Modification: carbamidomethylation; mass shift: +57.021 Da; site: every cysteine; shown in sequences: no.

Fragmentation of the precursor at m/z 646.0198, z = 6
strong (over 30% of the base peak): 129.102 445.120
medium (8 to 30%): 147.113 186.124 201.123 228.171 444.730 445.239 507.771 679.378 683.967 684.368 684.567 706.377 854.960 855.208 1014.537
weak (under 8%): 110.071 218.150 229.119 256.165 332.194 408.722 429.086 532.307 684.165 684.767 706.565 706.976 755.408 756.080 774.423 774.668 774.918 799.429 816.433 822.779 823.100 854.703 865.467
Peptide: KIAELEM[Oxidation]GLLHLQQNIEIPEISLPIHPMITNVAK + a sodium ion in place of a proton (+21.982 Da) (site open), probability 15%; else KIAELEMGLLHLQQNIEIPEISLPIHPM[Oxidation]ITNVAK with a sodium ion in place of a proton (+21.982 Da); the site is not settled, probability 10%; else something else, probability 75%
The doubt is over which residue is modified.
Fragment annotation for the leading candidate: 110.071 (Imm-H) | 129.102 (y1-18) | 147.113 (y1) | 201.123 (y2-17) | 218.150 (y2) | 444.730 (b8^2+) | 532.307 (y5)

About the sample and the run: This one is from Homo sapiens. Sample details: material: umbilical artery; treatment: native (not decellularized). The peptides come from proteins digested with trypsin. Instrument and fragmentation method: LTQ, HCD.